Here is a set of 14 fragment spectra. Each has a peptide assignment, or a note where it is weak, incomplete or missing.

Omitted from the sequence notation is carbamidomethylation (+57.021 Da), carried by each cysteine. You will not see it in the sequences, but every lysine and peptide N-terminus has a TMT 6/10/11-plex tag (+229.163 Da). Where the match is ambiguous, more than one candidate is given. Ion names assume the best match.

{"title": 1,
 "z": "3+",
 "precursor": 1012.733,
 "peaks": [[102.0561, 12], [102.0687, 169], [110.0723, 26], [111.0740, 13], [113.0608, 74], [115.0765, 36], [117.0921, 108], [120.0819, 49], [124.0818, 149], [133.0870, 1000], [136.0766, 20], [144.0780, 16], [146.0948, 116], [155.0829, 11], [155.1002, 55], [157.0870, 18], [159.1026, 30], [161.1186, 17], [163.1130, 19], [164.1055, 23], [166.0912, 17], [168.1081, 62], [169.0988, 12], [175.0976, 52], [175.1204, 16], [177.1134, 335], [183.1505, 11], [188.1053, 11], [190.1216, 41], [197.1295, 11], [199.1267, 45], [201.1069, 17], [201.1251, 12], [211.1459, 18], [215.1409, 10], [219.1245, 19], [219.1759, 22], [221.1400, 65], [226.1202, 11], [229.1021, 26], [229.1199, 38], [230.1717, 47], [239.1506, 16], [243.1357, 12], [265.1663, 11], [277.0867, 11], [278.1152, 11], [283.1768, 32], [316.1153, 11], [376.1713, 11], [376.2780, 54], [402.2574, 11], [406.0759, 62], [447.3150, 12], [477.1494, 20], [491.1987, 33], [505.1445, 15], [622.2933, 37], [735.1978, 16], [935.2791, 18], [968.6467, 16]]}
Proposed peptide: none found

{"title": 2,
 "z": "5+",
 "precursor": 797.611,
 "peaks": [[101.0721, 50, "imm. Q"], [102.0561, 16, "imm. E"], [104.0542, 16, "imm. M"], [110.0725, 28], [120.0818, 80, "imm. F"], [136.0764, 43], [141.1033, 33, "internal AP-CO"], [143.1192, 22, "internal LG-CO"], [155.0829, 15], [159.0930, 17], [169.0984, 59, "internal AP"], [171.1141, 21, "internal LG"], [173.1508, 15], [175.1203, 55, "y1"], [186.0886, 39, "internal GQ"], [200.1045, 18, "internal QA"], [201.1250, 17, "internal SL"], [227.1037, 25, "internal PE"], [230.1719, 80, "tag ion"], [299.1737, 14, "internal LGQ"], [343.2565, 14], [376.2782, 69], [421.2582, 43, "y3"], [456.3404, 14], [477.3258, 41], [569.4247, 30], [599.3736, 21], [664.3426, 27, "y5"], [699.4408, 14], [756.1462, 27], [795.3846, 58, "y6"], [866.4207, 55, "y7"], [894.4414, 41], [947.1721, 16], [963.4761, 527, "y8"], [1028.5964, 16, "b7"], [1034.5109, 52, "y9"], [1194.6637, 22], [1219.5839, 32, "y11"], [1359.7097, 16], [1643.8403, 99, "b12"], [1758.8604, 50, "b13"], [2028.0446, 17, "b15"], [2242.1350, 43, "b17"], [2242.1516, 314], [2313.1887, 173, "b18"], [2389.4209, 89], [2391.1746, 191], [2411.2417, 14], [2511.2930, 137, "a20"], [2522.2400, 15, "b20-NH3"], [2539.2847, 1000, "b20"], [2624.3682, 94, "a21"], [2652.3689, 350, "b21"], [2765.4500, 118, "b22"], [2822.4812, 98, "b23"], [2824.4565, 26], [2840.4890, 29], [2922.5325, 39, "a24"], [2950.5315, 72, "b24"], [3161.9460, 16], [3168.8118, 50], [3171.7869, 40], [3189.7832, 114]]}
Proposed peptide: ALEESLREEELDDRLVDAPEILGQAPAMQDVFR, 99%
Explained intensity: 73%
Bonds covered: 17 of 32
Order taken from the database: A1-R7, E8-D12, R14-L15, V16-D17, P19-E20, Q29-D30, V31-F32

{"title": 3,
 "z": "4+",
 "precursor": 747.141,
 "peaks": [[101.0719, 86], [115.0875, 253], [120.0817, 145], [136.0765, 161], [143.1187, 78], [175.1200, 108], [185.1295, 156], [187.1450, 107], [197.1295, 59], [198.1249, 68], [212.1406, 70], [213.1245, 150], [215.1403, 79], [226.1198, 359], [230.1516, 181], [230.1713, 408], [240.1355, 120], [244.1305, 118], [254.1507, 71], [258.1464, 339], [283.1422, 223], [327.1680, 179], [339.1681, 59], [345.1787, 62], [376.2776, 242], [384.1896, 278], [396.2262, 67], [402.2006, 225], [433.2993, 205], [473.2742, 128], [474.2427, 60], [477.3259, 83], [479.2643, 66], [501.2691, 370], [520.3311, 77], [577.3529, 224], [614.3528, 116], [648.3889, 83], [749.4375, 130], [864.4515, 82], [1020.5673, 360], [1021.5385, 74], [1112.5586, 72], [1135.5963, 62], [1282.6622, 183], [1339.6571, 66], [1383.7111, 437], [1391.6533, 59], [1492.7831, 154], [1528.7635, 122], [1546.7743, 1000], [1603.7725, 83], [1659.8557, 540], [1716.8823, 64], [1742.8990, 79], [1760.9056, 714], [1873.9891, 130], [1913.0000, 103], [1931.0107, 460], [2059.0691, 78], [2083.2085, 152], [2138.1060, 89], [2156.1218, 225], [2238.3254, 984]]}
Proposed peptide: no peptide assigned

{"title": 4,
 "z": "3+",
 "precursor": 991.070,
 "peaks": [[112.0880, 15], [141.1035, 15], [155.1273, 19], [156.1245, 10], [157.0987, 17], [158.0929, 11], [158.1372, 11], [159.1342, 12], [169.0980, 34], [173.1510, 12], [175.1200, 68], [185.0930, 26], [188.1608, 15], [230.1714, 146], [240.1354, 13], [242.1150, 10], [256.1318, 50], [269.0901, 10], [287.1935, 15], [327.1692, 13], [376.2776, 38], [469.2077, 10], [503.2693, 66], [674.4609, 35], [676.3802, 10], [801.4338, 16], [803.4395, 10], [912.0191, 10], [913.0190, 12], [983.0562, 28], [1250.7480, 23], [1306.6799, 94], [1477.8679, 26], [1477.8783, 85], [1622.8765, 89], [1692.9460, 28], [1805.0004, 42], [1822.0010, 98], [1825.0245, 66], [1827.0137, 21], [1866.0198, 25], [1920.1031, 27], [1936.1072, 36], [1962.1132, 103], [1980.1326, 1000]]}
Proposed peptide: no reliable match

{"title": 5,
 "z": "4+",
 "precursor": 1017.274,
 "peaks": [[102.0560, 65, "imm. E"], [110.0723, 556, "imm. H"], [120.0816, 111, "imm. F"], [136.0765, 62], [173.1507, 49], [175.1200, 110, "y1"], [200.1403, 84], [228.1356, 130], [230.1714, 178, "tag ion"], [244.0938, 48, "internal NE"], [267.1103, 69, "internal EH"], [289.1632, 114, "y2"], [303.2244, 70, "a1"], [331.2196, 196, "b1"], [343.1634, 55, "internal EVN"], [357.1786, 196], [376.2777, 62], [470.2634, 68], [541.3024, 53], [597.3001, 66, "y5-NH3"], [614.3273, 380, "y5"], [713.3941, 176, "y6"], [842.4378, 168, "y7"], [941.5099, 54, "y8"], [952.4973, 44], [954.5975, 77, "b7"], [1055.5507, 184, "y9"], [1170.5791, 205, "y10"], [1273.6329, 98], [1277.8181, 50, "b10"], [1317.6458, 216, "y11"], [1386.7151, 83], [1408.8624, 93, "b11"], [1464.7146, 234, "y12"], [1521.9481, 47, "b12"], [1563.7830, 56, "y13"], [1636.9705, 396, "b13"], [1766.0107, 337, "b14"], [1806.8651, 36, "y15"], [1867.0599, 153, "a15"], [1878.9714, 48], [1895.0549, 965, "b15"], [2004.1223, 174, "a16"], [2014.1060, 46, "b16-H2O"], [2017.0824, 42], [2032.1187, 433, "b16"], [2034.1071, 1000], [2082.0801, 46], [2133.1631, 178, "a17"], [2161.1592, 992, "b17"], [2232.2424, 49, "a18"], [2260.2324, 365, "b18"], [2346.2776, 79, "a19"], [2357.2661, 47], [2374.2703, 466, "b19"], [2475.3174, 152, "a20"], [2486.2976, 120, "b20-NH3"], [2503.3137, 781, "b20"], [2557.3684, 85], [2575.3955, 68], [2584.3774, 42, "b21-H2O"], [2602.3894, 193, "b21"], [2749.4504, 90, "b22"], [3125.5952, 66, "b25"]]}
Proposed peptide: TPGITVRPIIMLDEEHEVNEVFFDNVEVPVENR, 99%
Explained intensity: 81%
Bonds covered: 23 of 32
Order taken from the database: P2-R7, P8-I10, P29-E31

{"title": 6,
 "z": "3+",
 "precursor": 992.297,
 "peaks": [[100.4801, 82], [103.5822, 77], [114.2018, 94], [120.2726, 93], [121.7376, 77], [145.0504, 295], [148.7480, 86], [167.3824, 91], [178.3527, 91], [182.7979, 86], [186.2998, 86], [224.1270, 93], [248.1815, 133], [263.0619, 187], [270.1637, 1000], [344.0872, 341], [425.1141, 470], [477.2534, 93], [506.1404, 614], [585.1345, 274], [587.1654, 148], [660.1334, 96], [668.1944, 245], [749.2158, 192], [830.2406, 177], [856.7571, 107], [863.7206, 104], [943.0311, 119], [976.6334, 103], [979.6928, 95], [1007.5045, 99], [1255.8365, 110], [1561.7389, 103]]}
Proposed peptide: not identified

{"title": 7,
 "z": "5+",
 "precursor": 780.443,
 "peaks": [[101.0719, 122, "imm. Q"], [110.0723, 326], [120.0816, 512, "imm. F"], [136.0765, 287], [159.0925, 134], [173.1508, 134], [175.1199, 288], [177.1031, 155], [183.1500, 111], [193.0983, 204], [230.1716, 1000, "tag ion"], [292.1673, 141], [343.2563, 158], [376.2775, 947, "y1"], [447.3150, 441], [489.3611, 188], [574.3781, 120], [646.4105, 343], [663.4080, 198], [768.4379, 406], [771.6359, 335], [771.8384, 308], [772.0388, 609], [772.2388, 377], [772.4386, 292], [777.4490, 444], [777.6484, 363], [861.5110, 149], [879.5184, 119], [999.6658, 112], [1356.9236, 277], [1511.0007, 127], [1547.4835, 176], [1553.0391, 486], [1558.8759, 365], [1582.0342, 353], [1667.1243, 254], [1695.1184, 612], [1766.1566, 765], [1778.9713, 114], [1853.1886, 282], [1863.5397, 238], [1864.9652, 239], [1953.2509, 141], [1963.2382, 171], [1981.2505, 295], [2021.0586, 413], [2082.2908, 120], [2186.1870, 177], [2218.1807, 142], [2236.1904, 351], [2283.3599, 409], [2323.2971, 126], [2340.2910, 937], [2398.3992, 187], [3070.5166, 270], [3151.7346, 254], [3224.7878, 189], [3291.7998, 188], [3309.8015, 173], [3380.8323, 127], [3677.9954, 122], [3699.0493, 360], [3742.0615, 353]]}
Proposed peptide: QPEGQALVRKLAAEADVLIENFRPGTMEK, 60%

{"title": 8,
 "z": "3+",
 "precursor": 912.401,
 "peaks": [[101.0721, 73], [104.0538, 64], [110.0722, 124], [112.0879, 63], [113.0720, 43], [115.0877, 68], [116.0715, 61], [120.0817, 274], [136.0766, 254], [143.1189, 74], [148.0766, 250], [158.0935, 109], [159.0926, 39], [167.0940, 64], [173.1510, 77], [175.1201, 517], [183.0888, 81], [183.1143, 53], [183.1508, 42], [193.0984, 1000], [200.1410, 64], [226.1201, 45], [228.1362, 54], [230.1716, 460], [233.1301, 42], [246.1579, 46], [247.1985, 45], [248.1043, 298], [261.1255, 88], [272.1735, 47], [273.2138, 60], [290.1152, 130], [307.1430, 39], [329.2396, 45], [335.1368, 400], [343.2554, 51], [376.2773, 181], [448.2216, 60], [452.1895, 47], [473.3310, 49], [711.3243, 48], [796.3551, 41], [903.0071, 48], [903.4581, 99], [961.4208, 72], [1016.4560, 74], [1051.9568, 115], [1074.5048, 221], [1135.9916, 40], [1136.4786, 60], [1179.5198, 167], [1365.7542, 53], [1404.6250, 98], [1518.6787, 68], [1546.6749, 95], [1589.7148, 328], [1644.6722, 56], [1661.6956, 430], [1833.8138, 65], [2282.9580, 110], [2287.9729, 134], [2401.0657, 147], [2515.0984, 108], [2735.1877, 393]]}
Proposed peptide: not identified

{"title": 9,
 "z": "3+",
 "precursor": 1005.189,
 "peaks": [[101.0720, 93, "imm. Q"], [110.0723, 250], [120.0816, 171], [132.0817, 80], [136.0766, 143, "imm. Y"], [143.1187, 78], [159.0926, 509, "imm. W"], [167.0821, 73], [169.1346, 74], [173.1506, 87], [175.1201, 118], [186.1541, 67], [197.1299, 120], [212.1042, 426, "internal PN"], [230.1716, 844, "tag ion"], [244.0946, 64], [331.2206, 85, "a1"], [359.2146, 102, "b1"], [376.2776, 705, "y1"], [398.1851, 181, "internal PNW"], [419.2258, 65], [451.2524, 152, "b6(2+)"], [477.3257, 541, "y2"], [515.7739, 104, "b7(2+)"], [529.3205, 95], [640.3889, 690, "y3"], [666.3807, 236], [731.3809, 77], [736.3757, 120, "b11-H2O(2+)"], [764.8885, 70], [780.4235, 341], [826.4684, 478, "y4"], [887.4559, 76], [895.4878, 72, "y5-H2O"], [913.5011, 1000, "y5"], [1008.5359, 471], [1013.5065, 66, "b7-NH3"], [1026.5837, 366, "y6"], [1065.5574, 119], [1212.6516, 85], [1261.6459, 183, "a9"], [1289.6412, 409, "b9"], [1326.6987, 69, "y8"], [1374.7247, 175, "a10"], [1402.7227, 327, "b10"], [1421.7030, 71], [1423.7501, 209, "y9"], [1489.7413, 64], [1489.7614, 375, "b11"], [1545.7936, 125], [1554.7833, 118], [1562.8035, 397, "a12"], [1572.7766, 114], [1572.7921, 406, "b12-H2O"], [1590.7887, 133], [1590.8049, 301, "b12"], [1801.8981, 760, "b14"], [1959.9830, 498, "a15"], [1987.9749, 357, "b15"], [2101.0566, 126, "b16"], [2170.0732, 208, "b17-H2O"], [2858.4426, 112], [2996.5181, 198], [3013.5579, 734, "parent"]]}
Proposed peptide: EGTLRDEMQLSTPNWLSWYTK, 55%; else ESALRDEMQLSTPNWLSWYTK, 30%
More than one peptide fits the precursor and some of the fragments.

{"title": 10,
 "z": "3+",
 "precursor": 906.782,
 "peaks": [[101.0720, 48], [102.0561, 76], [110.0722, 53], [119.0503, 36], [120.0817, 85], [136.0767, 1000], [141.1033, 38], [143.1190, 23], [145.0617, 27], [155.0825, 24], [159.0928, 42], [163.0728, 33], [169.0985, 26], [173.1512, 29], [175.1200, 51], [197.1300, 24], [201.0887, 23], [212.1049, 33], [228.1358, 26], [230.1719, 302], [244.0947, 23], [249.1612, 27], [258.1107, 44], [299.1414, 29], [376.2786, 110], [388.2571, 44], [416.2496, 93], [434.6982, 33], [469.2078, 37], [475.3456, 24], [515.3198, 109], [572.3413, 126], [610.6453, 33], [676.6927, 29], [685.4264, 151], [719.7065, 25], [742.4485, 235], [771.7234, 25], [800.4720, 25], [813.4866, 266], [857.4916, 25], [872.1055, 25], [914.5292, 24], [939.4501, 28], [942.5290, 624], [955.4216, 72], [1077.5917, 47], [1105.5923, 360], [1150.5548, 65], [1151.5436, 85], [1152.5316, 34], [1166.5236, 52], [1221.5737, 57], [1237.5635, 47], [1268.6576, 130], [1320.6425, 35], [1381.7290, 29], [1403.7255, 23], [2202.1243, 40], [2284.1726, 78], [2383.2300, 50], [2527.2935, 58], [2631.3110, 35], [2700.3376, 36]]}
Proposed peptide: not identified

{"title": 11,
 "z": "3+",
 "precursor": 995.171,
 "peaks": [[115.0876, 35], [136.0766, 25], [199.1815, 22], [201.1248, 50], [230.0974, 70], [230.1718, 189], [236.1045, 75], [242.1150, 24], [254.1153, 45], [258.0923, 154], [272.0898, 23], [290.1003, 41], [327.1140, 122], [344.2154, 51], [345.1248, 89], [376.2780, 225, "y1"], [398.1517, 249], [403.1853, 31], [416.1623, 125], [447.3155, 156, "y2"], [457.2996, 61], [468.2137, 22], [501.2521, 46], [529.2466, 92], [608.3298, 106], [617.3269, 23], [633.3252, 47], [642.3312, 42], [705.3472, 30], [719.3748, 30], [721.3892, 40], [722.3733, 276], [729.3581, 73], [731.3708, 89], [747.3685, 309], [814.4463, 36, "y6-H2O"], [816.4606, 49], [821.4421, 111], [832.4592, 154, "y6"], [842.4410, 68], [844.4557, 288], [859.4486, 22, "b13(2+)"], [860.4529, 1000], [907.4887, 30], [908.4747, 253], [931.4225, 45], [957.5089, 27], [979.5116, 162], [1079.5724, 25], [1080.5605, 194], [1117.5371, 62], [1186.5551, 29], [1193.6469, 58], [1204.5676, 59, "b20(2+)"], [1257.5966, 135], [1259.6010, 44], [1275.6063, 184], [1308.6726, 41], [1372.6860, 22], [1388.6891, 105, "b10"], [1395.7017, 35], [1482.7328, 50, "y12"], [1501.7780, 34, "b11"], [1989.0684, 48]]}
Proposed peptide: GMRVVRDESELESLM[Oxidation]SSAANEAK, 45%

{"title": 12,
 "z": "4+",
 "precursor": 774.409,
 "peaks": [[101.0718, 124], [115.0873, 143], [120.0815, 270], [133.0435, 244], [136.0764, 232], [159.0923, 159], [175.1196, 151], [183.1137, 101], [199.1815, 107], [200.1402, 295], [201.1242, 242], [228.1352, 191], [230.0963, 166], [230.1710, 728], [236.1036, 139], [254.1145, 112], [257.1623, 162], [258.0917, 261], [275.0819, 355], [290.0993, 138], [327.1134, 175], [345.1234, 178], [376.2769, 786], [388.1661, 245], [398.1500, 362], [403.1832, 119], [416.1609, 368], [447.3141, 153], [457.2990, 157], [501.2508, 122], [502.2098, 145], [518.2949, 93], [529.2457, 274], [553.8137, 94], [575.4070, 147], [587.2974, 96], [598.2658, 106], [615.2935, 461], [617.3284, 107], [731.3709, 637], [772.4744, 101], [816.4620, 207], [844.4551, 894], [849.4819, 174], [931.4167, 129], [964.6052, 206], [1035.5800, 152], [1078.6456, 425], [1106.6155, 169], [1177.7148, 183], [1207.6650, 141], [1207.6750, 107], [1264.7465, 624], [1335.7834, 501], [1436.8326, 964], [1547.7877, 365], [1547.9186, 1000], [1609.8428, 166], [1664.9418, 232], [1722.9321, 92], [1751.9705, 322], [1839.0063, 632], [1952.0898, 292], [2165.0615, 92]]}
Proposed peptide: no reliable match

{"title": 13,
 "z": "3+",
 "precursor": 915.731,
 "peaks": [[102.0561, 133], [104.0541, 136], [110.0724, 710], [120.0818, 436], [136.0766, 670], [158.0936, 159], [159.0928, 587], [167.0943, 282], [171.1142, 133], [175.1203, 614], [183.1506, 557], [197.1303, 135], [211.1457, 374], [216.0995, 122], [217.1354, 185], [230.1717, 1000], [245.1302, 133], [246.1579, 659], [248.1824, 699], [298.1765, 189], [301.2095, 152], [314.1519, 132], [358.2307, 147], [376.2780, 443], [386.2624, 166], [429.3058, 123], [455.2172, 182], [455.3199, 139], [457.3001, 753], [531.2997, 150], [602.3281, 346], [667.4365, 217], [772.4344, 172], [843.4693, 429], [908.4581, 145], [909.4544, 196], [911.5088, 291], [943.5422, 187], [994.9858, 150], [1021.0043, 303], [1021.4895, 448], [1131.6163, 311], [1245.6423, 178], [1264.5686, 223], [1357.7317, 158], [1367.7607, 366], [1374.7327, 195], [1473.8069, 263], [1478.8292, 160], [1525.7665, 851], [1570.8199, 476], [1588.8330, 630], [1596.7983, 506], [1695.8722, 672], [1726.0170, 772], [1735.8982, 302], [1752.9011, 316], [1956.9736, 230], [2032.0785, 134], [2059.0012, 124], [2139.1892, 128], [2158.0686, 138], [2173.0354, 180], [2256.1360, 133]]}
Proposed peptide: no confident match

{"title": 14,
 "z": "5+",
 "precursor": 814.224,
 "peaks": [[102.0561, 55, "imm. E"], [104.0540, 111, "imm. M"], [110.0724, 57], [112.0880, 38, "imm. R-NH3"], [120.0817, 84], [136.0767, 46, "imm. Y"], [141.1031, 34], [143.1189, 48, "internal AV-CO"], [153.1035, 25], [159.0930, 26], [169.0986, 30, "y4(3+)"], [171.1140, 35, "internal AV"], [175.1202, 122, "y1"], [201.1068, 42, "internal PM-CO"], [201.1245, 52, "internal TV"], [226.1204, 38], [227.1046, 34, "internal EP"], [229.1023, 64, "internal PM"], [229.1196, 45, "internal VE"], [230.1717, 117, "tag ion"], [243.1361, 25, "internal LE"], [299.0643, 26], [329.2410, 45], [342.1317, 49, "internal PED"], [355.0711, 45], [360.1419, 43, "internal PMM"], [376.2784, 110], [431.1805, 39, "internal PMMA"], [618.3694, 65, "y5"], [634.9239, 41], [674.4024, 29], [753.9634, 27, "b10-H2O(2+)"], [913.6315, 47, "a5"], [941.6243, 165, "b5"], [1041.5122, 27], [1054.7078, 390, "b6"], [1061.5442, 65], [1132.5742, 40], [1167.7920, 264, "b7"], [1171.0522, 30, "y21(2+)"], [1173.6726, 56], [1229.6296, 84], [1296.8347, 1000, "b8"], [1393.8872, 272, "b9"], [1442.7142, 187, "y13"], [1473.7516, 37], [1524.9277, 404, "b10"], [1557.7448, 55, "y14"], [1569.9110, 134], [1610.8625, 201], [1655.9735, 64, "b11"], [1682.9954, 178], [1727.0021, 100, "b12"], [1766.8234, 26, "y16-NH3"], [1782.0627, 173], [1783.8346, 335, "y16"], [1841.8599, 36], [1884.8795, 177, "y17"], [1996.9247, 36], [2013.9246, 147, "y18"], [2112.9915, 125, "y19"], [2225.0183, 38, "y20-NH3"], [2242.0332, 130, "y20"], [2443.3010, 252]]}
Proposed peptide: KASPVLLEPMMAVEVETPEDYTGTVMGDLSSRR, 99%
Explained intensity: 73%
Bonds covered: 18 of 32
Order taken from the database: K1-V5, P18-E19, Y21-D28, S30-R32

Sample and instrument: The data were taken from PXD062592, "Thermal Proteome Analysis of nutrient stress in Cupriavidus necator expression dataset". The origin of the sample is Cupriavidus necator H16. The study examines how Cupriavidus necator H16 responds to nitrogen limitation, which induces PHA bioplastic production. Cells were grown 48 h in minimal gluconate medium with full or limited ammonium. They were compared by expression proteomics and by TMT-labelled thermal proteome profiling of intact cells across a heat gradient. Protein cleavage by trypsin. The experiment used Q Exactive as its mass spectrometer. The software merged each recognised isotope cluster into one peak at charge 1.